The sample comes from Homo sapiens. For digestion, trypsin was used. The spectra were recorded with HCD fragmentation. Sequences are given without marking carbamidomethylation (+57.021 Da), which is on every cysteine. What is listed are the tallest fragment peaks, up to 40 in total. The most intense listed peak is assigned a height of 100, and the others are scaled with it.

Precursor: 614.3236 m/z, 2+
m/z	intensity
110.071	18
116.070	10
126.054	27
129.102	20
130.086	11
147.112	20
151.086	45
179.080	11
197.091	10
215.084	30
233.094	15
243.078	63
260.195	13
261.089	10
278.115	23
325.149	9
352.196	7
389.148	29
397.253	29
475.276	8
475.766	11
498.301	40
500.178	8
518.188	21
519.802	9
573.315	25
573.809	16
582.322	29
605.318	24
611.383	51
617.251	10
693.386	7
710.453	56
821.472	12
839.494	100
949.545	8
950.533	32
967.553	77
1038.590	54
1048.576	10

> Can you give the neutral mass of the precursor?
The neutral mass is 1226.633 Da, from (m/z − 1.00728) × 2.

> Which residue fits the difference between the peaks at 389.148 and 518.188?
The gap is 129.040, which matches glutamate (E), residue mass 129.043.

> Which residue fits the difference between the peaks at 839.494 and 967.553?
A difference of 128.059 is observed; it matches glutamine (Q), residue mass 128.059.

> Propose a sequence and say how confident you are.
[Acetyl]-M[Oxidation]AQEVLTHLK (firm)

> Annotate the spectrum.
m/z 147.112: y1
m/z 260.195: y2
m/z 397.253: y3
m/z 498.301: y4
m/z 611.383: y5
m/z 710.453: y6
m/z 839.494: y7
m/z 967.553: y8
m/z 1038.590: y9
m/z 519.802: y9^2
m/z 261.089: b2
m/z 389.148: b3
m/z 518.188: b4
m/z 617.251: b5
m/z 129.102: y1-H2O
m/z 130.086: y1-NH3
m/z 949.545: y8-H2O
m/z 950.533: y8-NH3
m/z 475.276: y8-H2O^2
m/z 475.766: y8-NH3^2
m/z 197.091: b2-CH4SO
m/z 243.078: b2-H2O
m/z 325.149: b3-CH4SO
m/z 500.178: b4-H2O
m/z 233.094: a2
m/z 582.322: p-CH4SO^2
m/z 605.318: p-H2O^2
m/z 352.196: int(LTH)
m/z 110.071: H immonium

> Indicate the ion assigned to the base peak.
The signal at m/z 839.494 corresponds to y7, namely the last 7 residues (EVLTHLK), charge 1+.